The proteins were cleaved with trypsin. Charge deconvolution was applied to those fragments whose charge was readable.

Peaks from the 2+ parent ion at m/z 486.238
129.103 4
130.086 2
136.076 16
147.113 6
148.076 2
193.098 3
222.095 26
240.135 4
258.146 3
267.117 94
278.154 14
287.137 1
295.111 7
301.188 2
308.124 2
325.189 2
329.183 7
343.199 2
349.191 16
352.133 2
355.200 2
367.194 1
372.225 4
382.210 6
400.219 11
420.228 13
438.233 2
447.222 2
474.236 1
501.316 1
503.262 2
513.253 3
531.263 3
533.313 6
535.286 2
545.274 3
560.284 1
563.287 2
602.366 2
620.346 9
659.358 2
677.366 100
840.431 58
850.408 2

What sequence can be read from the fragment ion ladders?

With a charge of 2+, the precursor at m/z 486.238 amounts to 970.461 Da as a neutral molecule.

The y ions, taken from the C-terminus, build up from water plus a proton (19.018):
y1 147.113: +128.095 = K
y2 278.154: +131.041 = M
y3 349.191: +71.037 = A
y4 420.228: +71.037 = A
y5 533.313: +113.085 = L/I
y6 620.346: +87.033 = S
y7 677.366: +57.020 = G
y8 840.431: +163.065 = Y
The whole peptide (MH+) lies 131.04 above the last y ion, matching M

In the b series, reading runs from the N-terminus and begins at a proton (1.007):
b2 295.111: +294.104 = possibly F + M(+15.99), or M + Y
b3 352.133: +57.022 = G

Sequence matched: MYGSLAAMK (theoretical mass 970.462 Da). The masses do not tell L from I, so that choice is not read from the ladders.

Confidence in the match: 99%
Annotated peaks: 147.11 y1 | 278.15 y2 | 349.19 y3 | 420.23 y4 | 533.31 y5 | 620.35 y6 | 677.37 y7 | 840.43 y8 | 295.11 b2 | 352.13 b3 | 129.10 y1-H2O | 130.09 y1-NH3 | 659.36 y7-H2O | 267.12 a2 | 240.14 int GSL-H2O | 258.15 int GSL | 308.12 int YGS | 329.18 int GSLA | 343.20 int SLAA | 136.08 imm. Y